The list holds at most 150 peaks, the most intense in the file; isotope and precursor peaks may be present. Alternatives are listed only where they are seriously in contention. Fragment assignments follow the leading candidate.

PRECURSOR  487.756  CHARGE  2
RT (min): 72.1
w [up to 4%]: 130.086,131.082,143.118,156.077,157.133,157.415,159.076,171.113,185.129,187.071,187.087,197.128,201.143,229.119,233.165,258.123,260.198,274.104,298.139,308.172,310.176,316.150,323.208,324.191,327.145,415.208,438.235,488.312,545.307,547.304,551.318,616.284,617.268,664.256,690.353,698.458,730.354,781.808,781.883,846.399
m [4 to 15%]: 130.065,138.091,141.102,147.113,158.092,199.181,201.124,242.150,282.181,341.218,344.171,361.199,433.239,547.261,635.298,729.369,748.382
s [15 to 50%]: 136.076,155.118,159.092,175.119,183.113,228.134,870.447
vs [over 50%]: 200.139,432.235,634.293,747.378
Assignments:
m/z 175.119: y_1+
m/z 361.199: y_2+
m/z 432.235: y_3+
m/z 547.261: y_4+
m/z 634.293: y_5+
m/z 747.378: y_6+
m/z 228.134: b_2+
m/z 341.218: b_3+
m/z 158.092: y_1-NH3+
m/z 344.171: y_2-NH3+
m/z 415.208: y_3-NH3+
m/z 616.284: y_5-H2O+
m/z 617.268: y_5-NH3+
m/z 729.369: y_6-H2O+
m/z 730.354: y_6-NH3+
m/z 323.208: b_3-H2O+
m/z 324.191: b_3-NH3+
m/z 200.139: a_2+
m/z 159.076: int DA-CO
m/z 183.113: int LS-H2O
m/z 187.071: int DA
m/z 201.124: int LS
m/z 258.123: int AW
m/z 274.104: int SDA
m/z 298.139: int LSD-H2O
m/z 316.150: int LSD
m/z 159.092: immonium W
m/z 201.143: a_2+ M+1
m/z 433.239: y_3+ M+1
m/z 635.298: y_5+ M+1
m/z 748.382: y_6+ M+1
Assignment: NLLSDAWR
P(correct): 99%
Intensity explained: 76%
Bonds covered: 6 of 7
Protein match: Insulin-degrading enzyme (KK1_009741, A0A151TU43)
Residues: 149-156
Measured neutral mass: 973.497 Da

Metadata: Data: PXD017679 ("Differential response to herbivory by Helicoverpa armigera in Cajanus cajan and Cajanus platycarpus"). The analysed material came from Cajanus cajan. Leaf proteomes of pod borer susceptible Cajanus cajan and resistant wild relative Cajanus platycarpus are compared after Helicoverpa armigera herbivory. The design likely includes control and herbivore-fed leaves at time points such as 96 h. Enzyme used for proteolysis: trypsin. The spectra were recorded on Q Exactive HF.